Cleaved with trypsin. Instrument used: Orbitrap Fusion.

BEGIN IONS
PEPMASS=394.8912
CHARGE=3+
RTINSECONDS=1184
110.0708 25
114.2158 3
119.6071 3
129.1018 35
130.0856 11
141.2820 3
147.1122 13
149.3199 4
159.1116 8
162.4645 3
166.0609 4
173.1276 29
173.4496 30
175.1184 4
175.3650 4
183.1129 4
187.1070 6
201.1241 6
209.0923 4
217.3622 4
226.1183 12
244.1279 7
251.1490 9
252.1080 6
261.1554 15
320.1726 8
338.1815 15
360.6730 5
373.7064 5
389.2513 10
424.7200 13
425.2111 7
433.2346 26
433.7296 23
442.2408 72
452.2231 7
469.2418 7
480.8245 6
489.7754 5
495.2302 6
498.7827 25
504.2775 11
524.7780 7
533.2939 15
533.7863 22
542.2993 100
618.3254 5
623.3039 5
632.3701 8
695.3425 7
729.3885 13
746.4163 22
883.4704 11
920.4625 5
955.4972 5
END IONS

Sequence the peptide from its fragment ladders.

The neutral mass calculated from the precursor m/z 394.8912 and charge 3+ is 1181.652 Da.

y ions: C-terminus first, starting mass water plus a proton (19.018):
y1 147.1122: +128.0944 = K
y2 261.1554: +114.0432 = N
y3 389.2513: +128.0959 = K
y4 504.2775: +115.0262 = D
y5 632.3701: +128.0926 = K
y6 746.4163: +114.0462 = N
y7 883.4704: +137.0541 = H
Mass difference, last y ion to MH+: 299.19 = a gap, not read here

These singly charged ions give only part of the sequence: [299.19 Da]HNKDKNK.

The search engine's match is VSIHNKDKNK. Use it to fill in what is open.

The gap of 299.19 is VSI, calculated 299.185.
Total: 1181.652 Da calculated, 1181.652 Da from the precursor.

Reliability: very strong
Peaks accounted for: y1 at 147.1122, y2 at 261.1554, y3 at 389.2513, y4 at 504.2775, y5 at 632.3701, y6 at 746.4163, y6++ at 373.7064, y7 at 883.4704, y7++ at 442.2408, y8++ at 498.7827, y9++ at 542.2993, b2 at 187.1070, y1-H2O at 129.1018, y1-NH3 at 130.0856, y2-NH3 at 244.1279, y6-NH3 at 729.3885, y7-H2O++ at 433.2346, y7-NH3++ at 433.7296, y8-H2O++ at 489.7754, y9-H2O++ at 533.2939, y9-NH3++ at 533.7863, a2 at 159.1116, internal-SI-CO at 173.1276, internal-SI-H2O at 183.1129, internal-SI at 201.1241, internal-IH at 251.1490, internal-HN at 252.1080, internal-SIH-H2O at 320.1726, internal-SIH at 338.1815, internal-SIHN at 452.2231, internal-HNKD at 495.2302, H immonium at 110.0708